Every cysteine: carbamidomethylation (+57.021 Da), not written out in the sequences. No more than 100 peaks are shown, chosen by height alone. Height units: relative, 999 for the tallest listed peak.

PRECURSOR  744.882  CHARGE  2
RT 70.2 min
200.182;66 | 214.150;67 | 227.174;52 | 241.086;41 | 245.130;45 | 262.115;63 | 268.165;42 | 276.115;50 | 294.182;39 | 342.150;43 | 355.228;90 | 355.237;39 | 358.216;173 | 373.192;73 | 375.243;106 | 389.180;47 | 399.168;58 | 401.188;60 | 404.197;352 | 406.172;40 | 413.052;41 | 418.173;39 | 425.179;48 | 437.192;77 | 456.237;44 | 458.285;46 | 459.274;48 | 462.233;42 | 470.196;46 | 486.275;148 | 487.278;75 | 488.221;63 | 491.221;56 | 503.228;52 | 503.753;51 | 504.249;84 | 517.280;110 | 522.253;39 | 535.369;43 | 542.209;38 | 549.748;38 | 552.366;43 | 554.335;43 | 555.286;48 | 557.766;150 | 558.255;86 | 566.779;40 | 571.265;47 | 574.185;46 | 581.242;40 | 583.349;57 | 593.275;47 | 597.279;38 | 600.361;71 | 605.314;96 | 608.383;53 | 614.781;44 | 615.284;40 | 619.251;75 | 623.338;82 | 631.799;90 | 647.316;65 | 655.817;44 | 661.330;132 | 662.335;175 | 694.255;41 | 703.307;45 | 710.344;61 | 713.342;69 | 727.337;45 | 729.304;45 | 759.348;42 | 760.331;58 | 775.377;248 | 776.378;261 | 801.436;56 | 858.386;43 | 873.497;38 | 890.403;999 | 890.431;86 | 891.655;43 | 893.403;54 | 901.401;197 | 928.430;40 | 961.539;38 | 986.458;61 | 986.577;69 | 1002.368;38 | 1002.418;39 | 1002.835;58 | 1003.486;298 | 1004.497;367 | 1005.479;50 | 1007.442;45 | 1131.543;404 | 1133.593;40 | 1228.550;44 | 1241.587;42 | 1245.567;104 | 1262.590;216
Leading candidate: LIMQLDNGSLCPK
P(correct): 0.99
Modifications: only the fixed ones
Chemical formula: C63H109N17O20S2
Calculated mass: 1487.7476 Da
Intensity explained: 48%
Cleavages seen: 8 of 12
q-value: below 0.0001
Protein: Putative mannose 6-phosphate receptor-like protein C530.09c (SPBC530.09c, O59745)
Protein positions: 137-149
Precursor neutral mass: 1487.749 Da
Residues whose order the peaks leave open: G8-S9, C11-K13
Fragment matches: 227.174 -> b2, 245.130 -> int(IM), 358.216 -> b3, 373.192 -> int(IMQ), 404.197 -> y3, 418.173 -> int(GSLC), 437.192 -> y8-17^2, 486.275 -> b4, 487.278 -> b4+i, 488.221 -> int(MQLD), 517.280 -> y4, 557.766 -> y10-17^2, 631.799 -> y11^2, 661.330 -> y6, 775.377 -> y7, 890.403 -> y8, 986.458 -> y9-17, 1003.486 -> y9, 1004.497 -> y9+i, 1131.543 -> y10, 1245.567 -> y11-17, 1262.590 -> y11

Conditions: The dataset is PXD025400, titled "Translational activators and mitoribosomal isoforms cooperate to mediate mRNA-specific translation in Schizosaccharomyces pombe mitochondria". Taxon: Schizosaccharomyces pombe 927. The study identifies translational activators (Cbp7, Cbp8) and partners controlling Cytb and Cox1 synthesis in fission yeast mitochondria. cMyc-tagged Cbp7, Mrh5 and Ppr4 were immunoprecipitated from mitochondrial extracts, with an untagged wild type as control, and co-purifying proteins were identified by LC-MS/MS. Sample details: material: mitochondria; extract: anti-cMyc immunoprecipitate. Digested with trypsin. MS instrument: timsTOF Pro.